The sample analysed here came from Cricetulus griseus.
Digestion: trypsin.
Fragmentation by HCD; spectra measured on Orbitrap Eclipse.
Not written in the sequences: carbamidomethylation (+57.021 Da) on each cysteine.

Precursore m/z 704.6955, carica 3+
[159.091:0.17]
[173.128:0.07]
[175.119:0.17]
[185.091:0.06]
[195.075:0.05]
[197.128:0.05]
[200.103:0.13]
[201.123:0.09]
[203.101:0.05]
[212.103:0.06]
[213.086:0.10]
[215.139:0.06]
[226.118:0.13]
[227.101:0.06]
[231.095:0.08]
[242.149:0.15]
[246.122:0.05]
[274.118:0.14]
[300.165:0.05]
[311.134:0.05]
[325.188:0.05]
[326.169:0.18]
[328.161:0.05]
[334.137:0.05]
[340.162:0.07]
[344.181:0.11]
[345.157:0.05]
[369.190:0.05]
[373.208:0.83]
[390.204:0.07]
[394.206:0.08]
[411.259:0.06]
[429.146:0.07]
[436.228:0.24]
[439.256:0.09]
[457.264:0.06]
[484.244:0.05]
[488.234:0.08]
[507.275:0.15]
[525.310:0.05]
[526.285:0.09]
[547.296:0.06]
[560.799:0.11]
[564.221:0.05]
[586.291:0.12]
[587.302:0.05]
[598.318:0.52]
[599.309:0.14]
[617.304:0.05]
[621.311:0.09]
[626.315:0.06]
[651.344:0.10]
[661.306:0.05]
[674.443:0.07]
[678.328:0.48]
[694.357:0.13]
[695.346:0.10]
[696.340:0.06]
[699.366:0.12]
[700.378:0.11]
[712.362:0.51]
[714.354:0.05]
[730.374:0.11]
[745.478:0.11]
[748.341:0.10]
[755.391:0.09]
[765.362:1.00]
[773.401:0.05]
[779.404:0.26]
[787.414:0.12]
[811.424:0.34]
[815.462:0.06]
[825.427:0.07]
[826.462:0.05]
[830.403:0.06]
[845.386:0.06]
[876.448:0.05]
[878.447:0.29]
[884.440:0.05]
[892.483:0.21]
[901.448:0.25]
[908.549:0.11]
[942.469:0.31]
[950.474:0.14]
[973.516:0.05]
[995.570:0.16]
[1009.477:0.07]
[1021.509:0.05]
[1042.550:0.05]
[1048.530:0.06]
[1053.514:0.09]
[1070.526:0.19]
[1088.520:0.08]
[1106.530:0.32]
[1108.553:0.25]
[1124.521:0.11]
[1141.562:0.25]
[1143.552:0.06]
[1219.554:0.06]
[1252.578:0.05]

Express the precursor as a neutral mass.
Subtract 1.00728 from the m/z and multiply the result by 3: 2111.065 Da.

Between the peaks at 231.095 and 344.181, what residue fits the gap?
Observed 113.086, residue mass 113.084, matched to leucine or isoleucine (L/I).

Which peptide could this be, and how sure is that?
ETLLSWLQAQMVNPQPEK, firm, 99%

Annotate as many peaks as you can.
159.091	imm. W
203.101	a2
213.086	b2-H2O
231.095	b2
326.169	b3-H2O
328.161	int. QAQ
340.162	int. NPQ
344.181	b3
345.157	int. MVN
373.208	y3
439.256	b4-H2O
457.264	b4
484.244	y4-NH3
526.285	b5-H2O
598.318	y5
626.315	y11-H2O(2+)
712.362	y6
730.374	b6
811.424	y7
876.448	y15-NH3(2+)
942.469	y8
1042.550	b9
1070.526	y9
1141.562	y10
Probably co-isolated: DIHTLAQLISAYSLVDPEK/3 at m/z 705.04, with y4 488.234, y5 587.302, b6 651.344, b7 779.404, y7 787.414, b8 892.483, y8 950.474, y10 1108.553